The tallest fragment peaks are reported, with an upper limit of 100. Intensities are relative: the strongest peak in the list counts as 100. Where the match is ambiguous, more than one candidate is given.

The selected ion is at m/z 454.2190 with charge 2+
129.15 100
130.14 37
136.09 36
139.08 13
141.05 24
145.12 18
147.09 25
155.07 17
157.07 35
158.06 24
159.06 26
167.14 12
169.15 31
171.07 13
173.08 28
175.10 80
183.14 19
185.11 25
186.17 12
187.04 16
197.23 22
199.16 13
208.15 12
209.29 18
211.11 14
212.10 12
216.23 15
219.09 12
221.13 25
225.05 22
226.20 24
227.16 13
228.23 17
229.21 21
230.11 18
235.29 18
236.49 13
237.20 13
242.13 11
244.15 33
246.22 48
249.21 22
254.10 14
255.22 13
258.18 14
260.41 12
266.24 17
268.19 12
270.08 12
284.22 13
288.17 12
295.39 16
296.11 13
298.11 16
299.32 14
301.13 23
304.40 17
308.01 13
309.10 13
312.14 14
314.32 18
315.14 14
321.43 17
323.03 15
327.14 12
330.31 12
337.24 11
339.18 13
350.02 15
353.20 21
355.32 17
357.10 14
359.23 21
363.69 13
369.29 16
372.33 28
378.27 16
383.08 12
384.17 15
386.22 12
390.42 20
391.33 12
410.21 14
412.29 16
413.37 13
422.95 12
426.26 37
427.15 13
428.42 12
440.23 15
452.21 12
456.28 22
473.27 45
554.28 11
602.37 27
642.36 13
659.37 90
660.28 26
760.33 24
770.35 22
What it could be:
* M(ox)TGENIAR: high
Formula: C35H62N12O14S; Share of listed intensity explained: 21%; Taxon: Mus musculus; Order taken from the database: none
Peak identities:
* 175.10 = y1 +R
* 246.22 = y2 +A
* 359.23 = y3 +I
* 473.27 = y4 +N
* 602.37 = y5 +E
* 659.37 = y6 +G
* 760.33 = y7 +T
* 157.07 = y1-H2O
* 221.13 = a2
* 660.28 = y6 13C

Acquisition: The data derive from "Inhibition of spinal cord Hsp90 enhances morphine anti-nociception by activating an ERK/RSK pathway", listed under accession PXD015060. Source species: Mus musculus. Acquired on Orbitrap Fusion Lumos. Fragment tolerance: 0.5 m/z.